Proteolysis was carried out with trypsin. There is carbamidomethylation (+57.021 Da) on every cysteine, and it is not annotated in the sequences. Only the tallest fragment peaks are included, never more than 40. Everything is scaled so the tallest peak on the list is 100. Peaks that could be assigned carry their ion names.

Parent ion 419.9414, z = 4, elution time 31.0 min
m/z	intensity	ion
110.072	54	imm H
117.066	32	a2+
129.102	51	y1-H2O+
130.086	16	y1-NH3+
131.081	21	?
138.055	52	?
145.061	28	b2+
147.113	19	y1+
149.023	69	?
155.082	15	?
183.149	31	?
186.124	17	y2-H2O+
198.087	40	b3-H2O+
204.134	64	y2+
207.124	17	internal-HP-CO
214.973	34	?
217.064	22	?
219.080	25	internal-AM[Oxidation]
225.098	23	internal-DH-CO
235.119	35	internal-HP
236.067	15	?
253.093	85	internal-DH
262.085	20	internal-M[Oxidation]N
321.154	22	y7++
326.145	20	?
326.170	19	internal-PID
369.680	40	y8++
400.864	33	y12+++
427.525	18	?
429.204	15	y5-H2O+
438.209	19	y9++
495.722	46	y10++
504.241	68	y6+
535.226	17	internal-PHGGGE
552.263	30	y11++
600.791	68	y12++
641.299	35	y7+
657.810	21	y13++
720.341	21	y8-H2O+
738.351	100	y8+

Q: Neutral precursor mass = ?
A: It comes to 1675.736 Da, via (m/z − 1.00728) × 4.

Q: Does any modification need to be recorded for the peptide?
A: Yes, modified as follows: oxidation on M4.

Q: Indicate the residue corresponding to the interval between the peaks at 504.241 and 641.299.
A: The separation is 137.058, consistent with histidine (H) at residue mass 137.059.

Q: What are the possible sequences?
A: GSAM[Oxidation]NPIDHPHGGGEGK
How sure: confident

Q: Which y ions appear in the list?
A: y1, y2, y6, y7, y8, y9, y10, y11, y12 and y13.

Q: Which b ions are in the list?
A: b2.

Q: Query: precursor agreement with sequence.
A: The calculated m/z comes out at 419.9416, for an error of -0.5 ppm.

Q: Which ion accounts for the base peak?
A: That's y8+ at m/z 738.351, in other words the last 8 residues (PHGGGEGK), charge 1+.